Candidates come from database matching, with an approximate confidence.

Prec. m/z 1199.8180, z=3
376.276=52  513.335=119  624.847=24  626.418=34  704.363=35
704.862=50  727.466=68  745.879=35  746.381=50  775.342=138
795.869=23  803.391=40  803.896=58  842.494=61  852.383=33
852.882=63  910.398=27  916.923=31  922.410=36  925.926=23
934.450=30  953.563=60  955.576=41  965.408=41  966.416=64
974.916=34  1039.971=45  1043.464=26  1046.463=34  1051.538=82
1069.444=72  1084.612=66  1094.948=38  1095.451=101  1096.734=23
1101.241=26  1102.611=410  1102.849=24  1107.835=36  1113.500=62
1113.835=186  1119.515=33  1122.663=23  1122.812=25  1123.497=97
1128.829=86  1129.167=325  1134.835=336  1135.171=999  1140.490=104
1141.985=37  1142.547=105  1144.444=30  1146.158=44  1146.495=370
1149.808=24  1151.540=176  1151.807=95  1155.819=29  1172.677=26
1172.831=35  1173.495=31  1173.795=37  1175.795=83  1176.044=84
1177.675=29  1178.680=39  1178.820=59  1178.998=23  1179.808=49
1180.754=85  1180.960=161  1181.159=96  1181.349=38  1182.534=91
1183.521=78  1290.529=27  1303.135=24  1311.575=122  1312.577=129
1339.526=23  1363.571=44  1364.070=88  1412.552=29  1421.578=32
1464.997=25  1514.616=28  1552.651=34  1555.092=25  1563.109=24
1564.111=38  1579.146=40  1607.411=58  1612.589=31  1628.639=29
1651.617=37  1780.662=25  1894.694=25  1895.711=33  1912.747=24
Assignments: y1 +K[TMT6plex] at 376.28, y2 +H at 513.34, y3 +L at 626.42, y4 +T at 727.47, y5 +D at 842.49, y6 +L at 955.58, y7 +E at 1084.61, y9 2+ +C[Carbamidomethyl]Y at 704.36, y11 2+ +DT[Phospho] at 852.38, b5 at 775.34, b6 +F at 922.41, b7 +M[Oxidation] at 1069.44, b8 +L at 1182.53, b9 +E at 1311.58, b14 at 1894.69, y10-H3PO4 2+ at 745.88, y11-H3PO4 2+ at 803.39, y13-H2O 2+ at 965.41, y16-H3PO4 2+ at 1094.95, b12-H3PO4 at 1552.65, y9 2+ isotope at 704.86, y10-H3PO4 2+ isotope at 746.38, y11-H3PO4 2+ isotope at 803.90, y11 2+ isotope at 852.88, b9 isotope at 1312.58, b14 isotope at 1895.71
Assignment: [TMT6plex]-DNSNDFM[Oxidation]LEGS[Phospho]DEDDT[Phospho]C[Carbamidomethyl]YELDTLHK[TMT6plex]
Conf.: 99%
Other contenders: nothing close
Monoisotopic mass: 3596.4291 Da
Share of listed intensity explained: 21%
Protein: ABC transporter I family member 1, putative (PF3D7_0319700, O97278)
Location: 829-853
Taxon: Plasmodium falciparum
Precursor neutral mass: 3596.432 Da
Stretches of unproven order: D1-D5, G10-D14, D15-T16, C17-Y18

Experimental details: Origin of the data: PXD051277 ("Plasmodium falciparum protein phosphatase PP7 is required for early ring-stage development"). Material from Plasmodium falciparum 3D7 was analysed. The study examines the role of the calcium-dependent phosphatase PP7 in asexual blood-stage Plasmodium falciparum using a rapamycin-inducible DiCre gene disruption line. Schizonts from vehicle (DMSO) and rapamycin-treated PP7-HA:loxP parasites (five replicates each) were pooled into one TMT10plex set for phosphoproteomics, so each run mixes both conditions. Sample details: strain: 3D7 DiCre PP7-HA:loxP; material: schizonts (saponin-lysed parasite pellet); medium: RPMI 1640 with Albumax II in human erythrocytes; extract: SMOAC phosphopeptide enrichment, basic reversed-phase fractionation; tmt channels: vehicle (DMSO) vs rapamycin-induced PP7 disruption, 5 each; fraction: fraction 4. Digestion: trypsin. Recorded with CID fragmentation (instrument: Orbitrap Eclipse).